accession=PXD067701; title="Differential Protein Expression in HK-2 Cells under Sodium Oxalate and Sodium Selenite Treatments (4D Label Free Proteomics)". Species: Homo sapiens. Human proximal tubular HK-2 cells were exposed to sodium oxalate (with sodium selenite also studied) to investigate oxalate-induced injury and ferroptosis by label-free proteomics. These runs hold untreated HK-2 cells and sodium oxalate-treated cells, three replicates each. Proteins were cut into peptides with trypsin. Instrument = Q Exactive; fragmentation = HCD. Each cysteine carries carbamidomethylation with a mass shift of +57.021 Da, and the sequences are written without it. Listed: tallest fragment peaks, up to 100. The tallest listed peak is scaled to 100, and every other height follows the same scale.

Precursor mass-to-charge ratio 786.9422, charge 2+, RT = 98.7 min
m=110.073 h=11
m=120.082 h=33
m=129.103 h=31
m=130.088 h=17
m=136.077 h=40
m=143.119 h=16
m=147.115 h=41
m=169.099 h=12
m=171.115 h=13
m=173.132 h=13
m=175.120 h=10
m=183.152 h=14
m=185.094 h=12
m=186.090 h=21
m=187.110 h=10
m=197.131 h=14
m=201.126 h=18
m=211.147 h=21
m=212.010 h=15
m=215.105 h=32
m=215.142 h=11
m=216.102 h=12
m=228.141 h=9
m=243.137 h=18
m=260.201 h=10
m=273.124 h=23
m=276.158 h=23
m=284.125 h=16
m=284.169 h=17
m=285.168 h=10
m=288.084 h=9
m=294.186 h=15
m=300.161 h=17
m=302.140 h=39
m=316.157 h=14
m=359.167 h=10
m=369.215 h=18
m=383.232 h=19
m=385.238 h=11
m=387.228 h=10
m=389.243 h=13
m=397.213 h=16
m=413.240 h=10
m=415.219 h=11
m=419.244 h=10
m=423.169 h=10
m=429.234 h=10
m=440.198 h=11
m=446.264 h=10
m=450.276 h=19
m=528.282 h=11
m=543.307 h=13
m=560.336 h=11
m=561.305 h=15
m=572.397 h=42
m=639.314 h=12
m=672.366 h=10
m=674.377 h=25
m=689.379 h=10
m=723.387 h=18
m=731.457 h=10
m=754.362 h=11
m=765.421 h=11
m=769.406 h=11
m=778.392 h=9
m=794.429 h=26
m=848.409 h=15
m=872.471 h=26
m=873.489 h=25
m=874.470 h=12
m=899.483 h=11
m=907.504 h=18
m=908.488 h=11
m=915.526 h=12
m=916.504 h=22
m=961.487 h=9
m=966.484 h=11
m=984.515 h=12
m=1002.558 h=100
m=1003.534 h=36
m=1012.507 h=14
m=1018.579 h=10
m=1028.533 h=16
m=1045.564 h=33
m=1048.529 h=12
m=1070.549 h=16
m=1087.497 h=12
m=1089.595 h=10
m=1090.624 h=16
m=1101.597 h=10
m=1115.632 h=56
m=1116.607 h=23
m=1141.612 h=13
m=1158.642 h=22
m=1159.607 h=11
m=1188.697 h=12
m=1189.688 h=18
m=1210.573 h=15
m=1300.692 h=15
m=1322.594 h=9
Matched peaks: 147.115: y1 +K | 276.158: y2 +E | 389.243: y3 +I | 560.336: y4 +K[Carbamyl] | 689.379: y5 +E | 916.504: y7 +NL | 1045.564: y8 +E | 1158.642: y9 +L | 215.105: b2 +VD | 302.140: b3 +S | 415.219: b4 +L | 129.103: y1-18 | 130.088: y1-17 | 543.307: y4-17 | 672.366: y5-17 | 899.483: y7-17 | 1028.533: y8-17 | 1141.612: y9-17 | 284.125: b3-18 | 397.213: b4-18 | 754.362: b7-17 | 187.110: a2 | 387.228: a4 | 528.282: int(NLEK[Carbamyl])
Rank 1: VDSLLENLEK[Carbamyl]IEK - 90%
Elemental formula: C68H117N17O25
Precursor error: +18.5 ppm
Cleavages seen: 10 of 12
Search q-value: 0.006
Neutral mass: 1571.870 Da